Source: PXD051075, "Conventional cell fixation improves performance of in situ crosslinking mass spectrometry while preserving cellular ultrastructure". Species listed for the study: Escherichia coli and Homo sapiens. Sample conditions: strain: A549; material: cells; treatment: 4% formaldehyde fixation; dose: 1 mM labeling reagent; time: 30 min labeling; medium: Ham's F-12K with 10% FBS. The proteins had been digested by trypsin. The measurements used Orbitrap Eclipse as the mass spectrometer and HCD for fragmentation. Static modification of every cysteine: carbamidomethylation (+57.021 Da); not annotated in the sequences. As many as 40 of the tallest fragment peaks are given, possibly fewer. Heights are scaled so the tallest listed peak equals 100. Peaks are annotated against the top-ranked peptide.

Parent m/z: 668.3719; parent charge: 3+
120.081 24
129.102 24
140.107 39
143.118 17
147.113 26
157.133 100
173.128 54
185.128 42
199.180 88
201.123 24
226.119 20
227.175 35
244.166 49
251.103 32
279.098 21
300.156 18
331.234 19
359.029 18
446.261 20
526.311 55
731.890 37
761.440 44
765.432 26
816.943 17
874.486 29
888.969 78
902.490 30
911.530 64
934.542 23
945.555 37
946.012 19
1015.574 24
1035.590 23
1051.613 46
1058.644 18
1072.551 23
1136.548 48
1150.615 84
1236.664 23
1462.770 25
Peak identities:
* 199.18 = a2
* 888.97 = y17++
* 731.89 = y13++
* 227.18 = b2
* 902.49 = y7
* 765.43 = y6
* 147.11 = y1
* 1462.77 = y13
* 120.08 = F immonium
* 1015.57 = y8
* 129.10 = y1-H2O
* 331.23 = y2
* 816.94 = y15++
Putative peptide: ILGSGISSSSVLHGMVFK(prop)K (tentative)
Measured neutral mass: 2002.094 Da